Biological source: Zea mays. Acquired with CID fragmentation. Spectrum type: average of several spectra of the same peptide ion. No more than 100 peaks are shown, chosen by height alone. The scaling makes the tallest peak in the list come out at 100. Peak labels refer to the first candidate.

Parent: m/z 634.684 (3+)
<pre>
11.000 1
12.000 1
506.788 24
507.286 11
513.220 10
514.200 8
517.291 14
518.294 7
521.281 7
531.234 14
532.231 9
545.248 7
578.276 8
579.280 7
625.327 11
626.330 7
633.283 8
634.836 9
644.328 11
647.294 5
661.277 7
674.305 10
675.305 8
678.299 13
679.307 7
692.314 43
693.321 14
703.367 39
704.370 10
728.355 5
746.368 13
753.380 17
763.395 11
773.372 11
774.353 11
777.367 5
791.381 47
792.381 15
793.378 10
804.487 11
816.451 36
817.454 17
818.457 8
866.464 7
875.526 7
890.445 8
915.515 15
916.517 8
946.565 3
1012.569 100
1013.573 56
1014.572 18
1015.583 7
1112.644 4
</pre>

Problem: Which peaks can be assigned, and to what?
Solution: 517.291: y4 | 703.367: y5 | 816.451: y6 | 915.515: y7 | 1012.569: y8 | 506.788: y8++ | 578.276: b5 | 692.314: b6 | 791.381: b7 | 890.445: b8 | 674.305: b6-H2O | 773.372: b7-H2O | 774.353: b7-NH3 | 763.395: a7 | 625.327: int. PVLWE | 753.380: int. PVLWEQ | 507.286: y8++ isotope | 518.294: y4 isotope | 626.330: int. PVLWE isotope | 675.305: b6-H2O isotope | 693.321: b6 isotope | 704.370: y5 isotope | 792.381: b7 isotope | 793.378: b7 2nd isotope | 817.454: y6 isotope | 818.457: y6 2nd isotope | 916.517: y7 isotope | 1013.573: y8 isotope | 1014.572: y8 2nd isotope | 1015.583: y8 3rd isotope

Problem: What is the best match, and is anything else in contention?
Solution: IFSTENVVPVLWEQLK
Match probability: 99%

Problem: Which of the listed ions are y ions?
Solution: y4, y5, y6, y7 and y8.

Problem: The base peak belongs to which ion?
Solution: m/z 1012.569, ion y8, the last 8 residues (PVLWEQLK), charge 1+.

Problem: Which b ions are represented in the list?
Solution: b5, b6, b7 and b8.

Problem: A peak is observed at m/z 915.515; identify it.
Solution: The ion observed at m/z 915.515 is y7. It represents the last 7 residues (VLWEQLK), charge 1+.